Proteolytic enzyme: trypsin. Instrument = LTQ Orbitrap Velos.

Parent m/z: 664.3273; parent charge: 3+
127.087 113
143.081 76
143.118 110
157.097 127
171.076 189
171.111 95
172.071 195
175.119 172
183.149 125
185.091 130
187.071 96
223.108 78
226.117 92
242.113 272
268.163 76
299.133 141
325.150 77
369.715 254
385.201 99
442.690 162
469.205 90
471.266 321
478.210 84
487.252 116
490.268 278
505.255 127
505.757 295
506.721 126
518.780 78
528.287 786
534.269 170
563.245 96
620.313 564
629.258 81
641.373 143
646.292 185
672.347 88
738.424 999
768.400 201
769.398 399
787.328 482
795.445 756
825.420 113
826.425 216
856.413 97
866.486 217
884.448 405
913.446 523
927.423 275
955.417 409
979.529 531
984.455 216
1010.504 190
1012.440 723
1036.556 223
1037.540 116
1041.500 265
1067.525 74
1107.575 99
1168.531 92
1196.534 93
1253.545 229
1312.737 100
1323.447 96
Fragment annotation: [(175.119, "y1 +R"), (471.266, "y5"), (528.287, "y6 +G"), (641.373, "y7 +I"), (738.424, "y8 +P"), (369.715, "y8^2+"), (795.445, "y9 +G"), (866.486, "y10 +A"), (979.529, "y11 +P[Oxidation]"), (490.268, "y11^2+"), (1036.556, "y12 +G"), (518.780, "y12^2+"), (1107.575, "y13 +A"), (172.071, "b2 +NG"), (629.258, "b6"), (787.328, "b8 +TG"), (442.690, "b9^2+ +P"), (955.417, "b10 +A"), (478.210, "b10^2+"), (1012.440, "b11 +G"), (506.721, "b11^2+"), (563.245, "b12^2+ +P[Oxidation]"), (1196.534, "b13 +A"), (1253.545, "b14 +G"), (469.205, "b10-H2O^2+"), (927.423, "a10"), (1168.531, "a13"), (143.081, "internal-GP[Oxidation]-CO"), (143.118, "internal-IG-CO"), (157.097, "internal-P[Oxidation]A-CO"), (171.076, "internal-GP[Oxidation]"), (171.111, "internal-IG"), (185.091, "internal-P[Oxidation]A"), (187.071, "internal-GE"), (226.117, "internal-GPA"), (242.113, "internal-AGP[Oxidation]"), (268.163, "internal-GPI"), (299.133, "internal-GP[Oxidation]AG")]
Peptide matches:
#1 NGDRGETGPAGP[Oxidation]AGPIGPAGAR [0.90]
Monoisotopic mass: 1989.9617 Da; Error: -0.8 ppm; Matched intensity: 65%; Observed mass: 1989.960 Da; Order taken from the database: N1-G2, D3-E6, T7-G8, P18-A21